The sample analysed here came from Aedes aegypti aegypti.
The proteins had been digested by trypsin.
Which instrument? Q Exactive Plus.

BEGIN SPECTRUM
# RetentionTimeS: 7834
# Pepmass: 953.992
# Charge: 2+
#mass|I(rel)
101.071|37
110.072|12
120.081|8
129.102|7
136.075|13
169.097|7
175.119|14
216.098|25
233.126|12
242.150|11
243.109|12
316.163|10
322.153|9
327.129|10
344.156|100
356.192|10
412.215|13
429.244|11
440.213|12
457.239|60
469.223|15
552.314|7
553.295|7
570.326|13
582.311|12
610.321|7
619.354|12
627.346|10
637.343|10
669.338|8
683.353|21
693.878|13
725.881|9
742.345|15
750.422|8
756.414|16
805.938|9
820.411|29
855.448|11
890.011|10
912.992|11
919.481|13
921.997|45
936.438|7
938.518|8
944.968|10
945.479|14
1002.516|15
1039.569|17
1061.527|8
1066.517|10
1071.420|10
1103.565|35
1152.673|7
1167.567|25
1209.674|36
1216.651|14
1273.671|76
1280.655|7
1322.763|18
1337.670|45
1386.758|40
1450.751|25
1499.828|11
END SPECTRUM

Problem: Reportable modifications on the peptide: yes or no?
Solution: Yes. Mods: oxidation on M9 and oxidation on M15.

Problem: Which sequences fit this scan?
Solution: TNQLLGLTM[+15.9949]VHTLFM[+15.9949]R
Assignment confidence: 99%
Alternatives: none found

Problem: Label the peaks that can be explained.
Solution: 101.071 immonium Q, 110.072 immonium H, 120.081 immonium F, 175.119 y1, 216.098 b2, 242.150 internal QL, 243.109 internal NQ, 316.163 a3, 322.153 y2, 327.129 b3-NH3, 344.156 b3, 356.192 internal NQL, 429.244 a4, 440.213 b4-NH3, 457.239 b4, 469.223 y3, 552.314 b5-H2O, 553.295 b5-NH3, 570.326 b5, 582.311 y4, 610.321 b6-NH3, 619.354 y5-CH4SO, 627.346 b6, 637.343 y11-CH4SO 2+, 669.338 y11 2+, 683.353 y5, 693.878 y12-CH4SO 2+, 725.881 y12 2+, 756.414 y6-CH4SO, 820.411 y6, 919.481 y7, 921.997 prec-CH4SO 2+, 945.479 prec-NH3 2+, 1002.516 y8-CH4SO, 1066.517 y8, 1103.565 y9-CH4SO, 1167.567 y9, 1216.651 y10-CH4SO, 1273.671 y11-CH4SO, 1280.655 y10, 1337.670 y11, 1386.758 y12-CH4SO, 1450.751 y12

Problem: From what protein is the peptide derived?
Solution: Chorion peroxidase (pxt, P82600), residues 448 to 463; it is shared, with other genes numbering 1.

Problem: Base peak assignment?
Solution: The signal at m/z 344.156 is annotated b3: the first 3 residues (TNQ), charge 1+.